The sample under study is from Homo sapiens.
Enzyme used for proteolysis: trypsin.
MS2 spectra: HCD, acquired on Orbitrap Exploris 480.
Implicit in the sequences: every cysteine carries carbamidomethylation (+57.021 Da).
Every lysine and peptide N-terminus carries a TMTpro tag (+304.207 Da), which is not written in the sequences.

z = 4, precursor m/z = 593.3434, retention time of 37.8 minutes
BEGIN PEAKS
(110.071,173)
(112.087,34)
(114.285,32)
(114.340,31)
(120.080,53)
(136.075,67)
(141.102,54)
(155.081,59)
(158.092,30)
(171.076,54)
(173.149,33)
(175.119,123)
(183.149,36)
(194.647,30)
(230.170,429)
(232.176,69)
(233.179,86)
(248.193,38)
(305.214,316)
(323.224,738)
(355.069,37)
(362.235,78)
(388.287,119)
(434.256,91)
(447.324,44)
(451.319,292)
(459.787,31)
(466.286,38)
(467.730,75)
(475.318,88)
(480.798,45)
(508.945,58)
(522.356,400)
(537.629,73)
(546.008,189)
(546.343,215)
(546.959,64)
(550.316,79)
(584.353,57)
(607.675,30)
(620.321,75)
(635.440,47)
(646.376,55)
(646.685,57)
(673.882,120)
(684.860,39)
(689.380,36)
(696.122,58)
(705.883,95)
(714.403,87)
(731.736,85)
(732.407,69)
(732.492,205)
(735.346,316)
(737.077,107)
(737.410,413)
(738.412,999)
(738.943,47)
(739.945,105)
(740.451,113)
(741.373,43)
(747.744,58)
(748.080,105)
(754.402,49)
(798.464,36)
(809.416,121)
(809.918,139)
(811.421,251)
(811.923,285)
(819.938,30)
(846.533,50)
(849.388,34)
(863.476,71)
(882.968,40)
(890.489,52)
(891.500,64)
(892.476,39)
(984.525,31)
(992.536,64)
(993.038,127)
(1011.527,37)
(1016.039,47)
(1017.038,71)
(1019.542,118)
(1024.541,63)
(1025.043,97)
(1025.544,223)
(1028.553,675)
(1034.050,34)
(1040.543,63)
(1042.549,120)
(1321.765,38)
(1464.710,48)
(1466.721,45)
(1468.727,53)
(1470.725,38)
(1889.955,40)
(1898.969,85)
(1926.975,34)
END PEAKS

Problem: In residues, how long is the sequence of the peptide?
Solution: Number of residues: 13.

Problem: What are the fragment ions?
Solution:
y1	451.32
y2	522.36
y3	635.44
y4	732.49
y5	846.53
y9^3	546.01
y10^3	584.35
y12^3	646.38
b1	434.26
b3	620.32
b4	735.35
b5	849.39
b7^2	684.86
b8^3	508.95
b9^2	819.94
b9^3	546.96
b8-NH3^2	754.40
b9-NH3^2	811.42
immonium R-NH3	112.09
tag ion	305.21
y9^3 M+1	546.34
b9-NH3^2 M+1	811.92

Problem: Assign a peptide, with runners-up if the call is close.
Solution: EGEDNSKRNPIAK (confident)